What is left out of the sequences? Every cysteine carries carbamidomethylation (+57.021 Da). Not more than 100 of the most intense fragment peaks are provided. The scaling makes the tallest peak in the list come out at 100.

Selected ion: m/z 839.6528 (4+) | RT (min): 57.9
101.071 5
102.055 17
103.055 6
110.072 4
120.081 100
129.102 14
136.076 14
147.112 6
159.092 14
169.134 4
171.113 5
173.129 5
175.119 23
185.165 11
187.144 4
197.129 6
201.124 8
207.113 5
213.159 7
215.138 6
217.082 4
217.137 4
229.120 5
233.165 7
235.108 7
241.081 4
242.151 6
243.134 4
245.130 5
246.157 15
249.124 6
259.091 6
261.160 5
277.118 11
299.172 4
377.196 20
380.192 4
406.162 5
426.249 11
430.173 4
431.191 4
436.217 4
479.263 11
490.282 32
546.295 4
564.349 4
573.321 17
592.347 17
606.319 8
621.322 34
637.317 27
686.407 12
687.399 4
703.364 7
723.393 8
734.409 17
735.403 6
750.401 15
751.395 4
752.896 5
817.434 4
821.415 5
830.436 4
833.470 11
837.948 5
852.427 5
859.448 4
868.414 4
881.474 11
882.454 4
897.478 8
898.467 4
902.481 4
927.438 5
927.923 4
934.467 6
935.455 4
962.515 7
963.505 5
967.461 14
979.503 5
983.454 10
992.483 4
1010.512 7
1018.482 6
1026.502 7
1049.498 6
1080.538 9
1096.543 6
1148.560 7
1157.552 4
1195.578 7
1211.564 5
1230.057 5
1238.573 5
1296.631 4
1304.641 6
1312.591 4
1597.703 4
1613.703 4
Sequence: VIEHIMEDLDTN(deam)ADKQLSFEEFIM(ox)LMAR (confidence 65%) / VIEHIMEDLDTNADKQ(deam)LSFEEFIM(ox)LMAR (confidence 25%)
Positional isomers that this scan does not fully resolve.
From protein: Protein S100-A9 (S100A9, P06702)
Organism: Homo sapiens
Precursor neutral mass: 3354.582 Da
Identified fragments (top candidate): immonium Q (101.07), immonium E (102.06), immonium H (110.07), immonium F (120.08), LS-CO internal (173.13), y1 (175.12), a2 (185.17), LS internal (201.12), SF-CO internal (207.11), b2 (213.16), IE-CO internal (215.14), DT internal (217.08), IM-CO internal (217.14), DL internal (229.12), FI-CO internal (233.17), SF internal (235.11), EE-H2O internal (241.08), QL internal (242.15), IE internal (243.13), IM internal (245.13), y2 (246.16), FE-CO internal (249.12), EE internal (259.09), FI internal (261.16), FE internal (277.12), y3 (377.20), IEH internal (380.19), FEE internal (406.16), b4 (479.26), y4 (490.28), a5 (564.35), y5-CH4SO (573.32), b5 (592.35), y5 (637.32), y6-CH4SO (686.41), b6 (723.39), y6 (750.40), y7-CH4SO (833.47), b7 (852.43), y7 (897.48), b16++ (927.44), y8-CH4SO (962.52), b8 (967.46), b18-H2O++ (1018.48), y8 (1026.50), b9 (1080.54), b10 (1195.58), b21++ (1230.06), b11 (1296.63), b14 (1597.70)

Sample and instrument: Material from Homo sapiens was analysed. Recorded for this sample: material: dental calculus; extract: EDTA demineralization, FASP tryptic digest. Proteins were cut into peptides with trypsin. The instrument was Q Exactive HF.